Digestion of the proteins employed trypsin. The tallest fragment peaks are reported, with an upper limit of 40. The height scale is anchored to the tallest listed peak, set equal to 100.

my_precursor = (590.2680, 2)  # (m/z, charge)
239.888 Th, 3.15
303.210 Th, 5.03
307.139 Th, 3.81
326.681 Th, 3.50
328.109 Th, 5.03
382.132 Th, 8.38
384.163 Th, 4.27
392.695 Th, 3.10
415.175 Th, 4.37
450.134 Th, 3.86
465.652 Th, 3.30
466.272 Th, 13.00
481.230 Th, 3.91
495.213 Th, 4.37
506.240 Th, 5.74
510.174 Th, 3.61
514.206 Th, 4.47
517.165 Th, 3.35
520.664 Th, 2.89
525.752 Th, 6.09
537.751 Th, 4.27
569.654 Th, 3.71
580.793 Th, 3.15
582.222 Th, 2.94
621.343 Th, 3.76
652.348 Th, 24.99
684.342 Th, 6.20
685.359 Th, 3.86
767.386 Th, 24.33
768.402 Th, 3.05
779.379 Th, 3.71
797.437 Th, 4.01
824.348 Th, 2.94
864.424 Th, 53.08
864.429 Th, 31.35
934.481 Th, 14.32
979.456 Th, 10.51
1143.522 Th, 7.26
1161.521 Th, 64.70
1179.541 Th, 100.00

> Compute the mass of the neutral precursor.
1178.521 Da; that is (m/z − 1.00728) times 2.

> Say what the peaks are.
303.210: y2, 466.272: y3, 652.348: y4, 326.681: y4^2+, 767.386: y5, 864.429: y6, 979.456: y7, 525.752: y8^2+, 481.230: y7-18^2+, 510.174: b5-18, 1179.541: precursor, 328.109: internal-DPD

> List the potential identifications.
EADPDWYKR [0.99]

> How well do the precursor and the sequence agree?
Referenced to the computed m/z of 590.2751, the error is -12.0 ppm.